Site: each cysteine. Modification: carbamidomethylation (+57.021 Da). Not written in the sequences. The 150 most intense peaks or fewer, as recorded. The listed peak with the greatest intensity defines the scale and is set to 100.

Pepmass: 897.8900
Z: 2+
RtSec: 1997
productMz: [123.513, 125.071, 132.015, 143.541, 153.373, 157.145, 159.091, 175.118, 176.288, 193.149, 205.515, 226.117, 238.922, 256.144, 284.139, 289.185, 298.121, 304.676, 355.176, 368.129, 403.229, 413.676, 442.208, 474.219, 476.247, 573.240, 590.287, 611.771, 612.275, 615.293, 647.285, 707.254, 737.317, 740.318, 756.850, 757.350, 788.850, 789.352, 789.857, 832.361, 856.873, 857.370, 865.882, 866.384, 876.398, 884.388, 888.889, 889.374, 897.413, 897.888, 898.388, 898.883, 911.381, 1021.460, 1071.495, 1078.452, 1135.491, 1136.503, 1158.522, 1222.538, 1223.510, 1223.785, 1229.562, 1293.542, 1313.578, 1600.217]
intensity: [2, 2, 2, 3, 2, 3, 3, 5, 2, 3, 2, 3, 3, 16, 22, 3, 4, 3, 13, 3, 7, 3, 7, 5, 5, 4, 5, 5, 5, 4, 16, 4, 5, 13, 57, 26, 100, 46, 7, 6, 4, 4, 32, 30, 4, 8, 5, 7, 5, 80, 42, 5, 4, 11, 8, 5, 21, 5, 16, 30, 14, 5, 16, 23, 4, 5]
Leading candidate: MSPWASGGHFM[Oxidation]NTAER
Chance of being right: 0.99
Molecular formula: C76H111N23O24S2 | Monoisotopic mass: 1793.7614 Da | Mass error: +2.3 ppm | Matched intensity: 88% | Bonds covered: 13 of 15 | Taxon: Homo sapiens | Neutral mass: 1793.765 Da
What each peak is:
m/z 175.12: y1
m/z 476.25: y4
m/z 590.29: y5
m/z 737.32: y6
m/z 884.39: y7
m/z 1021.46: y8
m/z 1078.45: y9
m/z 1135.49: y10
m/z 1222.54: y11
m/z 611.77: y11++
m/z 1293.54: y12
m/z 647.29: y12++
m/z 740.32: y13++
m/z 788.85: y14++
m/z 832.36: y15++
m/z 573.24: b5
m/z 911.38: b9
m/z 1071.50: y10-CH4SO
m/z 1158.52: y11-CH4SO
m/z 1229.56: y12-CH4SO
m/z 756.85: y14-CH4SO++
m/z 298.12: b3-H2O
m/z 865.88: precursor-CH4SO++
m/z 888.89: precursor-H2O++
m/z 889.37: precursor-NH3++
m/z 897.89: precursor++
m/z 256.14: internal-PW-CO
m/z 284.14: internal-PW
m/z 355.18: internal-PWA
m/z 442.21: internal-SPWA
m/z 159.09: W immonium
m/z 612.28: y11++ isotope
m/z 757.35: y14-CH4SO++ isotope
m/z 789.35: y14++ isotope
m/z 789.86: y14++ 2nd isotope
m/z 866.38: precursor-CH4SO++ isotope
m/z 898.39: precursor++ isotope
m/z 898.88: precursor++ 2nd isotope
m/z 1136.50: y10 isotope

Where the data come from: The biological material was derived from Homo sapiens. Proteolysis: trypsin. Note that fragmentation was by HCD.